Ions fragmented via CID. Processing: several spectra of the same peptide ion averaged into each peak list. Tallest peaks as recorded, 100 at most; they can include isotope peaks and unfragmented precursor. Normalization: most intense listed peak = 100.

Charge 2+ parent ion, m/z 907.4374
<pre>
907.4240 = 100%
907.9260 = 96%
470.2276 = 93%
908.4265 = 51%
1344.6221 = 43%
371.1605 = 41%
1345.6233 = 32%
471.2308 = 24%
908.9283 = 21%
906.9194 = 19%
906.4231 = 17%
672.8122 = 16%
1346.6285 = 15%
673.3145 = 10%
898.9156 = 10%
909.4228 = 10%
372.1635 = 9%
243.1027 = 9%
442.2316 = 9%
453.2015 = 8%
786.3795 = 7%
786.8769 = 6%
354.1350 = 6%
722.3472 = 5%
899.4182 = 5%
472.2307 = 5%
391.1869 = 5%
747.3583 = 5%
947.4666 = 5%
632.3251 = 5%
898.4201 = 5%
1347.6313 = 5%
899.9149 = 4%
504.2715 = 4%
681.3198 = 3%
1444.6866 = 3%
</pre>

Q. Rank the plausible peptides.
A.
  NQQVPGGGESLDQLSER (secure, 99%)

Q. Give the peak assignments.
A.
243.1027: b2
354.1350: b3-17
371.1605: b3
372.1635: b3 iso1
391.1869: y3
442.2316: a4
453.2015: b4-17
470.2276: b4
471.2308: b4 iso1
472.2307: b4 iso2
504.2715: y4
632.3251: y5
672.8122: y13(2+)
673.3145: y13(2+) iso1
681.3198: b7
722.3472: y14(2+)
747.3583: y6
786.3795: y15(2+)
786.8769: y15(2+) iso1
898.4201: parent-18(2+)
898.9156: parent-17(2+)
899.4182: parent-17(2+) iso1
899.9149: parent-17(2+) iso2
907.4240: parent(2+)
907.9260: parent(2+) iso1
908.4265: parent(2+) iso2
908.9283: parent(2+) iso3
947.4666: y8
1344.6221: y13
1345.6233: y13 iso1
1346.6285: y13 iso2
1347.6313: y13 iso3